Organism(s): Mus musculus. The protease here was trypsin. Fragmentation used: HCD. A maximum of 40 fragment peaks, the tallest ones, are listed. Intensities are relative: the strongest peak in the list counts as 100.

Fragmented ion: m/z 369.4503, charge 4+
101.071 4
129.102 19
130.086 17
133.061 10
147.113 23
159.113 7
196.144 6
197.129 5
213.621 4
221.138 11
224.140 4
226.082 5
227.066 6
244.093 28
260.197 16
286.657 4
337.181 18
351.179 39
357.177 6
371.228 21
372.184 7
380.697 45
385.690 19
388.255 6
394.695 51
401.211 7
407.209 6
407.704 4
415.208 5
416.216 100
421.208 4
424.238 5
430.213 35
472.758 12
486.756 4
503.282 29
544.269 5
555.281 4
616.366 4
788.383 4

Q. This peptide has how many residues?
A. 12 residues.

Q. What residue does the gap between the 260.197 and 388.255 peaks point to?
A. The observed gap, 128.058, agrees with the residue mass of glutamine (Q), 128.059.

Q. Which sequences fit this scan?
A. RQRMESALDQLK [99%]

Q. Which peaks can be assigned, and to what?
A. 101.071 immonium Q, 129.102 y1-18, 130.086 y1-17, 147.113 y1, 221.138 b3^2+, 244.093 int(DQ), 260.197 y2, 286.657 b4^2+, 351.179 b5^2+, 357.177 int(LDQ), 371.228 y3-17, 385.690 b6-18^2+, 388.255 y3, 394.695 b6^2+, 421.208 b7-18^2+, 424.238 b3-17, 430.213 b7^2+, 486.756 b8^2+, 503.282 y4, 544.269 b9^2+, 555.281 b4-17, 616.366 y5, 788.383 b6

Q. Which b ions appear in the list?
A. b3, b4, b5, b6, b7, b8 and b9.

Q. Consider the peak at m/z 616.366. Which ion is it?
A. The ion y5 gives the peak at m/z 616.366; it corresponds to the last 5 residues (LDQLK), charge 1+.